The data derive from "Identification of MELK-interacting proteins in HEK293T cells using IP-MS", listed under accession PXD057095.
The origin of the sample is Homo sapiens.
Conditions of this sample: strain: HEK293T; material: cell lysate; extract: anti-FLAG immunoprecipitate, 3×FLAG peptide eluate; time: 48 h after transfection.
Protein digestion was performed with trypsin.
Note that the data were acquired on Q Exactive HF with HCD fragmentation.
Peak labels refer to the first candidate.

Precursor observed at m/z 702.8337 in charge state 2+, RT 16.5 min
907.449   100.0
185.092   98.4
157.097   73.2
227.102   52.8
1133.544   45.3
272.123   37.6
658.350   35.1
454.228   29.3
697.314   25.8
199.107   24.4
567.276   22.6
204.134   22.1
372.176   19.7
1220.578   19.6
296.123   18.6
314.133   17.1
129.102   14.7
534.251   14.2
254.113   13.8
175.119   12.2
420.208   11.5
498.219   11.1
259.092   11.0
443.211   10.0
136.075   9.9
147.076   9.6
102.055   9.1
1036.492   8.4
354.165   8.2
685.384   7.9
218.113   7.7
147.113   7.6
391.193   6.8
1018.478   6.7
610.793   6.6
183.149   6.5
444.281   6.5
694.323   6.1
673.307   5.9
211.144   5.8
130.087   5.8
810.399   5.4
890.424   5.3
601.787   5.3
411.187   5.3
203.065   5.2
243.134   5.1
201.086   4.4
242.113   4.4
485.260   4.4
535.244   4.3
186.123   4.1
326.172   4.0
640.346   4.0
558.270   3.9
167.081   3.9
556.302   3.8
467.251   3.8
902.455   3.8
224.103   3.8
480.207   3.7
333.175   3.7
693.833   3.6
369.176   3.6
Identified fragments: 147.11 [y1 +K], 204.13 [y2 +G], 333.18 [y3 +E], 420.21 [y4 +S], 534.25 [y5 +N], 697.31 [y6 +Y], 810.40 [y7 +I], 907.45 [y8 +P], 454.23 [y8++], 1036.49 [y9 +E], 1133.54 [y10 +P], 567.28 [y10++], 1220.58 [y11 +S], 610.79 [y11++], 185.09 [b2 +SP], 272.12 [b3 +S], 369.18 [b4 +P], 498.22 [b5 +E], 129.10 [y1-H2O], 130.09 [y1-NH3], 186.12 [y2-H2O], 890.42 [y8-NH3], 1018.48 [y9-H2O], 558.27 [y10-H2O++], 601.79 [y11-H2O++], 167.08 [b2-H2O], 254.11 [b3-H2O], 480.21 [b5-H2O], 157.10 [a2], 693.83 [p-H2O++], 694.32 [p-NH3++], 183.15 [internal-PI-CO], 199.11 [internal-PE-CO], 211.14 [internal-PI], 227.10 [internal-PE], 296.12 [internal-SPE-H2O], 314.13 [internal-SPE], 411.19 [internal-PSPE], 102.06 [imm(E)], 136.08 [imm(Y)]
Candidate: SPSPEPIYNSEGK
Probability correct: 99%
PTMs: none
Formula: C61H93N15O23
Backbone bonds with an ion: 11 of 12
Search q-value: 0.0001
Source protein: Splicing factor 1 (SF1, Q15637)
Precursor neutral mass: 1403.653 Da